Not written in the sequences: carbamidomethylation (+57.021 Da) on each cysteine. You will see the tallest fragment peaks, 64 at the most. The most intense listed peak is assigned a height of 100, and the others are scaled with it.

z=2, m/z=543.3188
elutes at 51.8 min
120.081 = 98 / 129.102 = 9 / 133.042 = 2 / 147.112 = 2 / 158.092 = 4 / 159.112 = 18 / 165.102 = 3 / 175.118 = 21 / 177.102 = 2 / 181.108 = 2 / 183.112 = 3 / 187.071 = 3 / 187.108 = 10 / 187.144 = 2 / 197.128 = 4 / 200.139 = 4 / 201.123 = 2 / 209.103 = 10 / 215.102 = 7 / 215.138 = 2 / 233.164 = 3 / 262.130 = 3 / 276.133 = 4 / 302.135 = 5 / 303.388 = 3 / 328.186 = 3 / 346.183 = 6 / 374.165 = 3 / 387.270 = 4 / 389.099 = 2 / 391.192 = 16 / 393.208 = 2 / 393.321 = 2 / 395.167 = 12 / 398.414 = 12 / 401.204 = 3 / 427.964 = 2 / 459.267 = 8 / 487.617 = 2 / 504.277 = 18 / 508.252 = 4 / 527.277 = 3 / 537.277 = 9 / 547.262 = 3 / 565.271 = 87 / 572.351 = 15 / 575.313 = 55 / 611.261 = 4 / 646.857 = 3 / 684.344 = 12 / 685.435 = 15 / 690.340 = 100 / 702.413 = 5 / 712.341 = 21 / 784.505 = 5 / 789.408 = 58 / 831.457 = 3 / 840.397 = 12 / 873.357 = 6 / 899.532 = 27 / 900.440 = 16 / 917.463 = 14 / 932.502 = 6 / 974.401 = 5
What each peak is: 175.118 = y(1), 346.183 = y(3), 459.267 = y(4), 572.351 = y(5), 685.435 = y(6), 784.505 = y(7), 899.532 = y(8), 187.108 = b(2), 302.135 = b(3), 401.204 = b(4), 158.092 = y(1)-NH3, 159.112 = a(2)
Candidate: SVDVILIGNR
Estimated probability: 99%
Elemental formula: C47H84N14O15 | Calculated mass: 1084.6241 Da | Share of listed intensity explained: 17% | Bond coverage: 7 of 9 | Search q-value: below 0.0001 | Source protein: Putative universal stress protein (A0A3Q0KE02) | Residues: 117-126 | Protein's organism: Schistosoma mansoni
Apparently also in the isolation window: HAADLGFQVDALSER (3+, m/z 543.60): 209.103 = b(2), 391.192 = y(3), 395.167 = b(4), 504.277 = y(4), 508.252 = b(5), 565.271 = b(6), 575.313 = y(5), 690.340 = y(6), 712.341 = b(7), 789.408 = y(7), 840.397 = b(8), 917.463 = y(8)

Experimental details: The biological source of the sample is Schistosoma mansoni. Conditions of this sample: material: esophageal fragment of adult worm; time: adult, 45 days after mouse infection. The proteins were cleaved with trypsin. Note that the instrument was Q Exactive HF.